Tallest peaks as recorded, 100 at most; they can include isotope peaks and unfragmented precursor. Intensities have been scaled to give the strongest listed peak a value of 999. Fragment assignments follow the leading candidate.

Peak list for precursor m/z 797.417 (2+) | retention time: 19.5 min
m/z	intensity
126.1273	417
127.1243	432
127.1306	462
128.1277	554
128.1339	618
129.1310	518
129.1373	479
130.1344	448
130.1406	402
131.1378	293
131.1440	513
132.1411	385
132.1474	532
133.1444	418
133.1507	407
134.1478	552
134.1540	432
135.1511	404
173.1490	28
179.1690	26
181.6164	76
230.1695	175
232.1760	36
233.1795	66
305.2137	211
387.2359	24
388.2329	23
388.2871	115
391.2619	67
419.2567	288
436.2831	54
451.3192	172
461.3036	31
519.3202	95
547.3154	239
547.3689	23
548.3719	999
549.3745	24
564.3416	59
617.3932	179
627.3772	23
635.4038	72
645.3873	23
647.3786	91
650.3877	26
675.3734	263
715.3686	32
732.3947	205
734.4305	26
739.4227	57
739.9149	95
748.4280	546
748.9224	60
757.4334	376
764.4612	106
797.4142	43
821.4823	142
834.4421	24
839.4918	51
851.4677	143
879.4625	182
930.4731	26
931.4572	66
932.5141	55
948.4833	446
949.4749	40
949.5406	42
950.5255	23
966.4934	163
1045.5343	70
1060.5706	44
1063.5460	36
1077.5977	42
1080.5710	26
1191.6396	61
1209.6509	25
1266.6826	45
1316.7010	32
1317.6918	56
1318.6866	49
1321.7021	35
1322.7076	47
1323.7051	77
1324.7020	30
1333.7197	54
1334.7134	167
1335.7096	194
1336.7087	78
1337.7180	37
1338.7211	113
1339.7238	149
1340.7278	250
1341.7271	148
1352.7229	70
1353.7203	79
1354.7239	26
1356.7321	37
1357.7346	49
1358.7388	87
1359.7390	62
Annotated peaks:
451.32 → y1
548.37 → y2
715.37 → y3
419.26 → b1
547.32 → b2
675.37 → b3
732.39 → b4
879.46 → b5
617.39 → y3-98
764.46 → y4-98
821.48 → y5-98
949.54 → y6-98
1077.60 → y7-98
948.48 → b6-98
1045.53 → b7-98
391.26 → a1
519.32 → a2
647.38 → a3
851.47 → a5
748.43 → precursor-98(2+)
797.41 → precursor(2+)
305.21 → whole tag
126.13 → reporter
127.12 → reporter
127.13 → reporter
128.13 → reporter
128.13 → reporter
129.13 → reporter
129.14 → reporter
130.13 → reporter
130.14 → reporter
131.14 → reporter
131.14 → reporter
132.14 → reporter
132.15 → reporter
133.14 → reporter
133.15 → reporter
134.15 → reporter
134.15 → reporter
135.15 → reporter
549.37 → y2 iso1
Shortlist:
1. [TMTpro]-NQQGFS[Phospho]PK[TMTpro] (prob. 99%)
Formula: C55[13C]14H111N14[15N]4O22P
Intensity explained: 76%
Cleavages seen: 7 of 7
Organism: Homo sapiens

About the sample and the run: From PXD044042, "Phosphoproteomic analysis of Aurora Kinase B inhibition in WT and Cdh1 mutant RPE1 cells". Species of origin: Homo sapiens. The sample: strain: RPE1; material: cells; tmt mix: wild type and Cdh1 mutant, barasertib and untreated. Proteins were proteolysed with trypsin. The peptide ions were fragmented by HCD; the mass spectrometer was Orbitrap Eclipse.